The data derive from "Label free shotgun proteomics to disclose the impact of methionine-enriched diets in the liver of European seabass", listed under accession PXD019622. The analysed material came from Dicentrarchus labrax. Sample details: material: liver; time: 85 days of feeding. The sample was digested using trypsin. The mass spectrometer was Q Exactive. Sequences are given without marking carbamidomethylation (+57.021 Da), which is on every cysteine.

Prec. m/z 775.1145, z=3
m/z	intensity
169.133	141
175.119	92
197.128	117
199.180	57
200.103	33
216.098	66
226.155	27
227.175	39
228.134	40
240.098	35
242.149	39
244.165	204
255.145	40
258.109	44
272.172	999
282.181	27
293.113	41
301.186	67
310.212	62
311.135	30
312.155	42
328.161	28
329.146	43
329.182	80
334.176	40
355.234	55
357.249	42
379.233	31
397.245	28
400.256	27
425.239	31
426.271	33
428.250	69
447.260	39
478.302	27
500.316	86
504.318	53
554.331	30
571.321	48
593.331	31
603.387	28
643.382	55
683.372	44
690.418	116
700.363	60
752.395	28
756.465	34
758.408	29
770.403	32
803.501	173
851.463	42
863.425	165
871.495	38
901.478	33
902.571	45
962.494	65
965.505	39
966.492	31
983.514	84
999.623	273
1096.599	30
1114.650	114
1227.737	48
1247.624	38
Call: LLQAQESVGGILDPVLSVFLPK
How sure: almost certain, 99%
Formula: C108H179N25O31 | Error: +0.8 ppm | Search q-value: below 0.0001 | Protein's organism: Dicentrarchus labrax | Residues the ladder does not order: V8-G10, P21-K22
Peak labels: y2+ +PK at 244.165 | y3+ +L at 357.249 | y4+ +F at 504.318 | y5+ +V at 603.387 | y6+ +S at 690.418 | y7+ +L at 803.501 | y8+ +V at 902.571 | y9+ +P at 999.623 | y9++ at 500.316 | y10+ +D at 1114.650 | y11+ +L at 1227.737 | b2+ +LL at 227.175 | b3+ +Q at 355.234 | b4+ +A at 426.271 | b5+ +Q at 554.331 | b6+ +E at 683.372 | b7+ +S at 770.403 | b10+ +VGG at 983.514 | b11+ +I at 1096.599 | y2-H2O+ at 226.155 | b7-H2O+ at 752.395 | b8-H2O+ at 851.463 | b10-H2O+ at 965.505 | b10-NH3+ at 966.492 | a2+ at 199.180 | internal GGI at 228.134 | internal PVL at 310.212 | internal AQE-H2O at 311.135 | internal DPV at 312.155 | internal QAQ at 328.161 | internal AQE at 329.146 | internal SVF at 334.176 | internal PVLS at 397.245 | internal LDPV at 425.239 | internal LSVF at 447.260 | internal PVLSVF at 643.382